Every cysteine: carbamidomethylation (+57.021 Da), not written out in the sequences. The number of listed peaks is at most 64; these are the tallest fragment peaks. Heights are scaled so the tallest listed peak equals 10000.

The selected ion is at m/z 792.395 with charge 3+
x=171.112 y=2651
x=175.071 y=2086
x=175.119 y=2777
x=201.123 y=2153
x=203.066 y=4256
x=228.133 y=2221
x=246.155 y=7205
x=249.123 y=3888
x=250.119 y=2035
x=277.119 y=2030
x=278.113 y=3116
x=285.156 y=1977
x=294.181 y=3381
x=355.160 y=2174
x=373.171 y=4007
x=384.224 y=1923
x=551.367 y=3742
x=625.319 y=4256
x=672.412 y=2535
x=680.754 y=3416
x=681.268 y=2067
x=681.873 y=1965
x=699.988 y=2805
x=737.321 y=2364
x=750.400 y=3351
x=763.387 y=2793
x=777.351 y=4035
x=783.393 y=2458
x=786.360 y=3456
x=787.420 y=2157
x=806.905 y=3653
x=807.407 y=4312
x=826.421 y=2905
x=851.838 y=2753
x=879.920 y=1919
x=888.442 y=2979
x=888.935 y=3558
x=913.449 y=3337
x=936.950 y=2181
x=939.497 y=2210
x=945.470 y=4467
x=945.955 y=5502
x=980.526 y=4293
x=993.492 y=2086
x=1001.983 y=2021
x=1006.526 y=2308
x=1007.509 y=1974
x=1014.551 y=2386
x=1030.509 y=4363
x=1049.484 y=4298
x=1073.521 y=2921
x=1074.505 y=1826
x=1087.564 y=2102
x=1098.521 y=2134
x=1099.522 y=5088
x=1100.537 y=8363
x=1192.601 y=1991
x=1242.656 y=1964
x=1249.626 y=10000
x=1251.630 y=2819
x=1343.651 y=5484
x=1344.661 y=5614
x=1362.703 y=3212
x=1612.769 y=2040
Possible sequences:
1) SDLGLNYSYIGWNQKNDLFK: 99%
Modified residues: none
Molecular formula: C109H159N27O33
Calculated monoisotopic mass: 2374.1594 Da
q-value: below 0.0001
From protein: AppA (BATR1942_03325, A0ABM5LVI0)
Annotation: 1249.626 = y10+, 945.470 = y15++, 1030.509 = y17++, 807.407 = y13++ iso1, 203.066 = b2+, 625.319 = y10++, 373.171 = b4+, 806.905 = y13++, 294.181 = y2+, 1362.703 = y11+, 888.442 = y14++, 763.387 = y12++, 1006.526 = y8+, 936.950 = y15-NH3++, 355.160 = b4-H2O+, 175.071 = a2+, 993.492 = y16-NH3++, 1192.601 = y9+, 285.156 = int(GLN), 879.920 = y14-NH3++

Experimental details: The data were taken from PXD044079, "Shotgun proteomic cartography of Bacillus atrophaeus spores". Organism(s): Bacillus atrophaeus ATCC 9372. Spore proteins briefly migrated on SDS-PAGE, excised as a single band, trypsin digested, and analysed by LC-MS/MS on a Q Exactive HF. Sample details: strain: ATCC 9372; material: spores; extract: SDS-PAGE single band, trypsin digest. The protein sample was treated with trypsin for digestion. The instrument in this experiment was Q Exactive HF.